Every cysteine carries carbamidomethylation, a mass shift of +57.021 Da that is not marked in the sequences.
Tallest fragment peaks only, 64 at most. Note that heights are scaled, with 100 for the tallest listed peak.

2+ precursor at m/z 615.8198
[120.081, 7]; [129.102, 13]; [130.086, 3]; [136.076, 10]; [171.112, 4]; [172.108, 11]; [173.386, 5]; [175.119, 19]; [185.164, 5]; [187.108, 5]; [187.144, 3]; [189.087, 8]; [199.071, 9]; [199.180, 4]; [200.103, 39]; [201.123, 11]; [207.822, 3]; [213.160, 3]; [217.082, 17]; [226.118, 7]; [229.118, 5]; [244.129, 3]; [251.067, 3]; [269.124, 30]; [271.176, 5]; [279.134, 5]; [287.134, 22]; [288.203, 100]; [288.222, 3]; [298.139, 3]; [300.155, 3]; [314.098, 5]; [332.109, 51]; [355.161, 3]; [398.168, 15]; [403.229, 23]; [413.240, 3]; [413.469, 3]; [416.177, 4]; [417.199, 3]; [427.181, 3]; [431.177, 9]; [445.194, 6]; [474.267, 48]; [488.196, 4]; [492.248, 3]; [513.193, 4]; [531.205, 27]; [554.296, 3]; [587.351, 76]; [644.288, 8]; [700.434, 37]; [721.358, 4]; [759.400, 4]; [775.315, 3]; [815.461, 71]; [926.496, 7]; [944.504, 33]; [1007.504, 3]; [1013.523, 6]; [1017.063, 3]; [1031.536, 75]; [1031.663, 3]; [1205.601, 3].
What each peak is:
- a2, 172.108
- y1, 175.119
- int(VS), 187.108
- int(SE-28), 189.087
- int(SE-18), 199.071
- b2, 200.103
- int(DI-28), 201.123
- int(SE), 217.082
- int(DI), 229.118
- b3-18, 269.124
- y2-17, 271.176
- b3, 287.134
- y2, 288.203
- int(LAD), 300.155
- int(SED-18), 314.098
- int(SED), 332.109
- b4-18, 398.168
- y3, 403.229
- int(DILA), 413.240
- b4, 416.177
- int(VSED), 431.177
- int(SEDI), 445.194
- y4, 474.267
- b5-18, 513.193
- b5, 531.205
- y5, 587.351
- b6, 644.288
- y6, 700.434
- y7, 815.461
- y8-18, 926.496
- y8, 944.504
- y9-18, 1013.523
- y9, 1031.536
Potential peptides:
1. [Carbamyl]-GVSEDILADLR - 85%
Formula: C51H87N15O20
Monoisotopic mass: 1229.6252 Da
Share of listed intensity explained: 86%
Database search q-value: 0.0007

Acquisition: Sample details: organism: human gut microbiota; material: fecal microbes (stool). Proteins were proteolysed with trypsin. Mass spectrometer: Orbitrap Fusion. Fragmentation method: HCD.